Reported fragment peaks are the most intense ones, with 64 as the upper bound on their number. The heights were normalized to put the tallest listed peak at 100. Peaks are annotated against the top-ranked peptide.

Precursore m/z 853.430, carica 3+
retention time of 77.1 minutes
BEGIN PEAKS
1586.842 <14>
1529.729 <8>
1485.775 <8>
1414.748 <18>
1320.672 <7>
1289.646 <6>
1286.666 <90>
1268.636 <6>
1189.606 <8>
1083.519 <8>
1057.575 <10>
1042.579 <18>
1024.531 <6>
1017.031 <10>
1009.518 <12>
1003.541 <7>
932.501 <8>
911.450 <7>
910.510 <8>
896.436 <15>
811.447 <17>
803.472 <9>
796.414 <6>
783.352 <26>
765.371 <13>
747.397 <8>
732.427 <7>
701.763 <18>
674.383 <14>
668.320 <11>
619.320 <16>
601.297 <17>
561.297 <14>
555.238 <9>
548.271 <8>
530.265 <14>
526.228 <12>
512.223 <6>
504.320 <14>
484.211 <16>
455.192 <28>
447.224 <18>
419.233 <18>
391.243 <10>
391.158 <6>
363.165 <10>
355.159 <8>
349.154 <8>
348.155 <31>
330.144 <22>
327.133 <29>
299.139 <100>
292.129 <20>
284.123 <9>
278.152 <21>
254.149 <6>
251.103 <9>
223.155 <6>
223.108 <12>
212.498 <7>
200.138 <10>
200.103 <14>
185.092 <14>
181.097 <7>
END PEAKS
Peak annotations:
m/z 299.14: a2+
m/z 1286.67: y12+
m/z 348.16: internal-PSY
m/z 327.13: b2+
m/z 455.19: b3+
m/z 330.14: internal-PSY-H2O
m/z 278.15: y2+
m/z 292.13: internal-YQ
m/z 1414.75: y13+
m/z 447.22: internal-PSYV
m/z 504.32: y4+
m/z 200.10: internal-QA
m/z 185.09: internal-PS
m/z 1586.84: y15+
m/z 223.11: internal-SY-CO
m/z 526.23: b4+
m/z 391.24: y3+
m/z 363.17: internal-YQA
m/z 1017.03: y19++
m/z 200.14: internal-AK
m/z 555.24: internal-PGEAEA
m/z 284.12: internal-PGE
m/z 803.47: y7+
m/z 251.10: internal-SY
m/z 932.50: y8+
m/z 355.16: internal-PGEA
m/z 1189.61: y11+
m/z 1485.78: y14+
m/z 548.27: internal-PSYVT
m/z 1003.54: y9+
m/z 732.43: y6+
m/z 1268.64: y12-H2O+
Assignment: YYQAPSYVTAKPGEAEALDILMK
Confidence: 99%
Elemental formula: C117H180N26O36S; Bonds covered: 15 of 22; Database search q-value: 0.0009; Source protein: Zinc protease (SAMN04488557_2613, A0A1I7NLN6); Residues: 281-303; Observed mass: 2557.268 Da; Order not shown by the fragments: P5-V8, G13-E14, L18-D19, M22-K23

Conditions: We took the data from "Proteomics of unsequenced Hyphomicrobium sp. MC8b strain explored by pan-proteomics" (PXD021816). Organism(s): Hyphomicrobium sp. MC8b. The sample: strain: MC8b; material: cells; medium: mineral minimal medium; time: exponential phase; genome: PRJEB40967. Enzymatic digestion was performed using trypsin. The spectra were recorded on Q Exactive HF.